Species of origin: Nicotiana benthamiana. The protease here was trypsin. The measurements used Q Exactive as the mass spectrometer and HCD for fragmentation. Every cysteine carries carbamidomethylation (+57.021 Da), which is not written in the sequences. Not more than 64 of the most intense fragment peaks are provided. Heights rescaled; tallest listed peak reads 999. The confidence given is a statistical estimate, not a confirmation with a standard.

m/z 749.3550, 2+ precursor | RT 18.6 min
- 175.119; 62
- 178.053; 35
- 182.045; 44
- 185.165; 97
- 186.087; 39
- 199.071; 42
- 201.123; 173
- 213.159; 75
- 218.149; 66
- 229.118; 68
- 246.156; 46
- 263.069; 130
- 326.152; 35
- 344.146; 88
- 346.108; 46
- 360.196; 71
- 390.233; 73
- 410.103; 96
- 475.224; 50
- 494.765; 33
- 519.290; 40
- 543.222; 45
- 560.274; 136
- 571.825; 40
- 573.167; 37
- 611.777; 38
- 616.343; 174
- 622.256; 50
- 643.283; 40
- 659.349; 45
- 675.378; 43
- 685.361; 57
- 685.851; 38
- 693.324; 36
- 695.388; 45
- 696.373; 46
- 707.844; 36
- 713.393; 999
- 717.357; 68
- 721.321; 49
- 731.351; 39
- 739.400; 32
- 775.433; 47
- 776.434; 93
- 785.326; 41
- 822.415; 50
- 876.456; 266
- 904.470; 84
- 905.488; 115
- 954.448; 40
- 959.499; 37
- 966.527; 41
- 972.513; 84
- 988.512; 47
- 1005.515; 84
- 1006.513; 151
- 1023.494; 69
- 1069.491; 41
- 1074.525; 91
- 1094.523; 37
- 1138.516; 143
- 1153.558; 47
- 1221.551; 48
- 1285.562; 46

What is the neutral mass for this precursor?
That works out to 1496.695 Da: (m/z − 1.00728) × 2.

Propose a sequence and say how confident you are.
1. LVM(ox)DM(ox)YPPGTSVR [0.99]

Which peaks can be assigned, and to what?
175.119 (y1), 185.165 (a2), 213.159 (b2), 263.069 (int. M(ox)D), 360.196 (b3), 410.103 (int. M(ox)DM(ox)), 475.224 (b4), 519.290 (y5), 573.167 (int. M(ox)DM(ox)Y), 616.343 (y6), 622.256 (b5), 643.283 (y11^2), 695.388 (y7-H2O), 696.373 (y7-NH3), 713.393 (y7), 717.357 (precursor-CH4SO^2), 721.321 (b6-CH4SO), 785.326 (b6), 876.456 (y8), 959.499 (y9-CH4SO), 1023.494 (y9), 1074.525 (y10-CH4SO), 1138.516 (y10), 1285.562 (y11)

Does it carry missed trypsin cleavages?
None.

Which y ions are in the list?
y1, y5, y6, y7, y8, y9, y10 and y11.